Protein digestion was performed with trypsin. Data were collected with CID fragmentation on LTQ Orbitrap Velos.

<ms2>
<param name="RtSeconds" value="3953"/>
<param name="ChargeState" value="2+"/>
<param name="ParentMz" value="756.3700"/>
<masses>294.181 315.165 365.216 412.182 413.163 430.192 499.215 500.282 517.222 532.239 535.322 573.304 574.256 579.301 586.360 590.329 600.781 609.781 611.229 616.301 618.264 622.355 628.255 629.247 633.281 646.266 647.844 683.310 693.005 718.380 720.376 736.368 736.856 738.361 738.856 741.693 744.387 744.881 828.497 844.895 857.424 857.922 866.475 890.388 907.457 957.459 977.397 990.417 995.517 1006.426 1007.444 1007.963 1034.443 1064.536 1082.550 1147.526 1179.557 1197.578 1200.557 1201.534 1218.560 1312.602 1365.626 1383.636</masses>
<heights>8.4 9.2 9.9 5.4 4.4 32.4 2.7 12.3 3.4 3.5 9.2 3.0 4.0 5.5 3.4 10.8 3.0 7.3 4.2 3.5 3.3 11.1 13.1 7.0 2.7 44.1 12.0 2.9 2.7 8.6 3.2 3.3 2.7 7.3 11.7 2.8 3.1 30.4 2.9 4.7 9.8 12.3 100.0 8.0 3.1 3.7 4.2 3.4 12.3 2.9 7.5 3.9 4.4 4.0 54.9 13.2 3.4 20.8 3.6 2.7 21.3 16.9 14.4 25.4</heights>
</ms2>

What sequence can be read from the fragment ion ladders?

The precursor m/z of 756.3700 at charge 2+ translates to a neutral mass of 1510.725 Da.

The y-ion series, read from the C-terminus, with a start of 19.018 (water plus a proton):
y2 294.181: +275.163 = a gap (could be F + K, in either order)
y3 365.216: +71.035 = A
y5 535.322: +170.106 = a gap (could be A + V, or G + L/I, in either order)
y6 622.355: +87.033 = S
y8 866.475: +244.120 = a gap (could be F + P, or L/I + M, in either order)
y9 995.517: +129.042 = E
y10 1082.550: +87.033 = S
y11 1197.578: +115.028 = D
y12 1312.602: +115.024 = a gap consistent with D
y13 1383.636: +71.034 = A
How far from the last y ion to MH+? 128.10 = K

b series, N-terminal residue first, counted from a proton (1.007):
b? 315.165: +314.158 = a gap (could be K + W, or Q + W, in either order)
b? 430.192: +115.027 = D
b? 517.222: +87.030 = S
b? 646.266: +129.044 = E
b? 890.388: +244.122 = a gap (could be F + P, or L/I + M, in either order)
b? 1034.443: +144.055 = a gap (could be G + S, in either order)
b? 1147.526: +113.083 = L/I
b? 1218.560: +71.034 = A
b? 1365.626: +147.066 = F
MH+ less water exceeds the last b ion by 128.10, corresponding to K

Across the two ladders, b 1034.443 to the complement of y 535.322: 57.02 = G

What the steps support is KA<gap 115.024>DSE<gap 244.122>SGLAFK; they leave the rest open. Read L as L or I.

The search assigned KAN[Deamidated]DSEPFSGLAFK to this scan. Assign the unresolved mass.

Gap 115.024 -> N[Deamidated] (115.027)
Gap 244.122 -> PF (244.121)
Calculated mass 1510.730 Da; observed 1510.725 Da.

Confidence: near certain
Fragment matches:
mz,ion
866.475,y8
1082.550,y10
646.266,b6
430.192,b4
1383.636,y13
1218.560,b12
1197.578,y11
1312.602,y12
1365.626,b13
1147.526,b11
628.255,b6-H2O
995.517,y9
622.355,y6
365.216,y3
535.322,y5
315.165,b3
294.181,y2
890.388,b8
609.781,b12++
412.182,b4-H2O
1034.443,b10
413.163,b4-NH3
1064.536,y10-H2O
1200.557,b12-H2O
517.222,b5
1179.557,y11-H2O
600.781,b12-H2O++
573.304,internal PFSGLA
499.215,b5-H2O
1201.534,b12-NH3